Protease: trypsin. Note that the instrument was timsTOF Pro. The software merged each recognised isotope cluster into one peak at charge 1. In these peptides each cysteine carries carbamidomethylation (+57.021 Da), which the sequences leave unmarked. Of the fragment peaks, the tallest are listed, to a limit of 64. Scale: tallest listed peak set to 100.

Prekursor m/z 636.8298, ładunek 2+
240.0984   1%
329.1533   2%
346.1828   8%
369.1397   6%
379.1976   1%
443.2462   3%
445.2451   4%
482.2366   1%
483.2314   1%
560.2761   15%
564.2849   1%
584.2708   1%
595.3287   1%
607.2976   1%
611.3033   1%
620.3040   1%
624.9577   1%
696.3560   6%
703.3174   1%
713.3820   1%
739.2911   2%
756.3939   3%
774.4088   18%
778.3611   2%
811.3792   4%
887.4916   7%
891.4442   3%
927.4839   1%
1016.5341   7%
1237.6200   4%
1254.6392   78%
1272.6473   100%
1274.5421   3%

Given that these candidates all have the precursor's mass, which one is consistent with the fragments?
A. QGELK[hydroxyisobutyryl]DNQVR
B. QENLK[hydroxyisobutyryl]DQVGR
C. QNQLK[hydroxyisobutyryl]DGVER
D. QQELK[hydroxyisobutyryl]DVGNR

D (QQELK[hydroxyisobutyryl]DVGNR).

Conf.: 90%
Interpreted peaks: 240.0984 = b(2)-NH3; 329.1533 = y(3)-NH3; 346.1828 = y(3); 369.1397 = b(3)-NH3; 379.1976 = y(6)-NH3²⁺; 443.2462 = LK[hydroxyisobutyryl]D internal; 560.2761 = y(5); 564.2849 = y(9)-NH3²⁺; 696.3560 = b(5)-NH3; 713.3820 = b(5); 756.3939 = y(6)-H2O; 774.4088 = y(6); 811.3792 = b(6)-NH3; 887.4916 = y(7); 927.4839 = b(7); 1016.5341 = y(8); 1272.6473 = parent